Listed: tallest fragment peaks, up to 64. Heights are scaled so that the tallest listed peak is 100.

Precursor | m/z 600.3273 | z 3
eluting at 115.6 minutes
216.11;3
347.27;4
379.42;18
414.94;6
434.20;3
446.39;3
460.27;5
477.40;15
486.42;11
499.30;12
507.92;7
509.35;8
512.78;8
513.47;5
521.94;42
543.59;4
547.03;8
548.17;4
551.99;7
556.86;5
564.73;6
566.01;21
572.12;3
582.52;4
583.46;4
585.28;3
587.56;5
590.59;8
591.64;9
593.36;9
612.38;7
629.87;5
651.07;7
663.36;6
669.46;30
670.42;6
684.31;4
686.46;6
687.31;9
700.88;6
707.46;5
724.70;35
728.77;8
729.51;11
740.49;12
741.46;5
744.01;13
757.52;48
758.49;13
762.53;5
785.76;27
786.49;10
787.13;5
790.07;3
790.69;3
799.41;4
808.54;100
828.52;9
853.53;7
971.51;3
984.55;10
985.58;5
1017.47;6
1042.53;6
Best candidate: DEKPLTFADIGIPTGPK
Probability correct: 0.60
Neutral mass: 1797.960 Da
What each peak is: 499.30 y5, 612.38 y6, 669.46 y7, 684.31 b6, 1017.47 b9, 509.35 b9^2, 566.01 b10^2, 651.07 b12^2, 670.42 y7 M+1

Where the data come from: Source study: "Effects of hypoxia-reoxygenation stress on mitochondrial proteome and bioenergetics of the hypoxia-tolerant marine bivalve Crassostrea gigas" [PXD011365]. Biological source: Magallana gigas. Conditions of this sample: material: gill mitochondria; extract: phosphoprotein-enriched mitochondrial proteins. The sample was digested using trypsin. Fragmentation mode: CID. Fragment masses are of low resolution, good to about 0.5 m/z.